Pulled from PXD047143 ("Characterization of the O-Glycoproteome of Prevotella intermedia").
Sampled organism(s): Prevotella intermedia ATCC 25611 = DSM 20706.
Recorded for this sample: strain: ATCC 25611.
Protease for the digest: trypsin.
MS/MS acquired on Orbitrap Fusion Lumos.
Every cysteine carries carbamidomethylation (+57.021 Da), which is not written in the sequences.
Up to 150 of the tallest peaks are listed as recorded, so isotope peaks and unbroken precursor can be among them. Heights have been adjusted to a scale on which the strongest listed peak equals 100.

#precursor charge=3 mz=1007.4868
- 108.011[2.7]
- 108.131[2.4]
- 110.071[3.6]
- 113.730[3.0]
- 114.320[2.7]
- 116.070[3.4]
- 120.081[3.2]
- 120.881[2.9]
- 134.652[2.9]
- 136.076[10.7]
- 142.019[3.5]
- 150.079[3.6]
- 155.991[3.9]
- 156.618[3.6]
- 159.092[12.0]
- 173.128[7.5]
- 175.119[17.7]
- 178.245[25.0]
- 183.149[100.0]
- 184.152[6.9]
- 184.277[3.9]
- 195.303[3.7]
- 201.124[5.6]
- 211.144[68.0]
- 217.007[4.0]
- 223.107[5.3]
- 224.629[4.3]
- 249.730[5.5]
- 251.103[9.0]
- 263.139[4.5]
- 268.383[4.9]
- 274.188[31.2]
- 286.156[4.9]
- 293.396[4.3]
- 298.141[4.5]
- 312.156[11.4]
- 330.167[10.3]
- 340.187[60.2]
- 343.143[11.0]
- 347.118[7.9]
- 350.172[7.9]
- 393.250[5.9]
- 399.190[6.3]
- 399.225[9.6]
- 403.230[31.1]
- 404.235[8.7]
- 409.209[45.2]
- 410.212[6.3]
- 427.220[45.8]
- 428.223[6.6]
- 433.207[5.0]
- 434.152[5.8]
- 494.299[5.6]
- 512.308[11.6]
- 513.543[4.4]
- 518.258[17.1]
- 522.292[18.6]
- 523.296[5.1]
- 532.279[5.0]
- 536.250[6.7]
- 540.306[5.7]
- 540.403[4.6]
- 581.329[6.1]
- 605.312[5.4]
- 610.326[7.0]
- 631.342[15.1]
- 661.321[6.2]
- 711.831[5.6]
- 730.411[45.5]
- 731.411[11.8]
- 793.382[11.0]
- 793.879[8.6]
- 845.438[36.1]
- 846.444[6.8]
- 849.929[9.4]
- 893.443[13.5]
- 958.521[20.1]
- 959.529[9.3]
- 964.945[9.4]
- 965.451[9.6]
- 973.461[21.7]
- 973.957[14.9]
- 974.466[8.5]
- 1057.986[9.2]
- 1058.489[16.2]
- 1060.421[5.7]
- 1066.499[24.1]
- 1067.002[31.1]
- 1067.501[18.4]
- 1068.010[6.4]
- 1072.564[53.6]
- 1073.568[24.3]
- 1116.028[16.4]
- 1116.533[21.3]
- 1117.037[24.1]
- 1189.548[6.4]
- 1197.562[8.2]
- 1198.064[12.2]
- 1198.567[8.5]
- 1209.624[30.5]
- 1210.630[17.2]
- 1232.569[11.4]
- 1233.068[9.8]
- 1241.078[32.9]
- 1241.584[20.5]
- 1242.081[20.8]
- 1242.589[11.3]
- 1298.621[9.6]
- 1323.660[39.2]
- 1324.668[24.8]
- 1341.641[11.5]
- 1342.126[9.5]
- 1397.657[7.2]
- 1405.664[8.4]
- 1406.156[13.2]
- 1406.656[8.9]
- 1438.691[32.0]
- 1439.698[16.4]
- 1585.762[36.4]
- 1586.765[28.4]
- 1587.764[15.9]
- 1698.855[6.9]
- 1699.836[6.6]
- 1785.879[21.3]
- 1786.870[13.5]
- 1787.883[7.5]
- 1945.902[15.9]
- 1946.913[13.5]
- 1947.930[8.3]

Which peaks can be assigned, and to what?
y1: 175.119
y2: 274.188
y3: 403.230
y4: 518.258
y5: 631.342
y6: 730.411
y7: 845.438
y8: 958.521
y9: 1072.564
y10: 1209.624
y10++: 605.312
y11: 1323.660
y12: 1438.691
y13: 1585.762
y13++: 793.382
y14: 1698.855
y14++: 849.929
y15: 1785.879
y15++: 893.443
y16: 1945.902
y16++: 973.461
y17++: 1066.499
y18++: 1116.028
y19++: 1197.562
y20++: 1241.078
y23++: 1405.664
b2: 211.144
b3: 340.187
b4: 427.220
b5: 540.306
y16-NH3++: 964.945
y17-NH3++: 1057.986
y20-NH3++: 1232.569
b4-H2O: 409.209
b5-H2O: 522.292
a2: 183.149
a4: 399.225
a5: 512.308
int SI-CO: 173.128
int SI: 201.124
int SY-CO: 223.107
int SY: 251.103
int YV: 263.139
int VW: 286.156
int LES-H2O: 312.156
int LES: 330.167
int WC: 347.118
int SYV: 350.172
int WCS: 434.152
int SYVW: 536.250
H immonium: 110.071
F immonium: 120.081
Y immonium: 136.076
W immonium: 159.092
a2 M+1: 184.152
y3 M+1: 404.235
b4-H2O M+1: 410.212
b4 M+1: 428.223
b5-H2O M+1: 523.296
y6 M+1: 731.411
y13++ M+1: 793.879
y7 M+1: 846.444
y8 M+1: 959.529
y16-NH3++ M+1: 965.451
y16++ M+1: 973.957
y16++ M+2: 974.466
y17-NH3++ M+1: 1058.489
y17++ M+1: 1067.002
y17++ M+2: 1067.501
y17++ M+3: 1068.010
y9 M+1: 1073.568
y18++ M+1: 1116.533
y18++ M+2: 1117.037
y19++ M+1: 1198.064
y19++ M+2: 1198.567
y10 M+1: 1210.630
y20-NH3++ M+1: 1233.068
y20++ M+1: 1241.584
y20++ M+2: 1242.081
y20++ M+3: 1242.589
y11 M+1: 1324.668
y23++ M+1: 1406.156
y23++ M+2: 1406.656
y12 M+1: 1439.698
y13 M+1: 1586.765
y13 M+2: 1587.764
y15 M+1: 1786.870
y15 M+2: 1787.883
y16 M+1: 1946.913
y16 M+2: 1947.930

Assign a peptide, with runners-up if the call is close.
PLESISYVWCSLFDNHNIDVIDEVR 99%

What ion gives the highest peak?
That peak, m/z 183.149, is a2: the first 2 residues (PL), charge 1+, minus CO.

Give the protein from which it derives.
DUF6383 domain-containing protein (PIOMA14_I_0592, A0A0S3UHV1), residues 243 to 267 (shared; other genes: 9).

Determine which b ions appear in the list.
b2, b3, b4 and b5.

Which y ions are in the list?
y1, y2, y3, y4, y5, y6, y7, y8, y9, y10, y11, y12, y13, y14, y15, y16, y17, y18, y19, y20 and y23.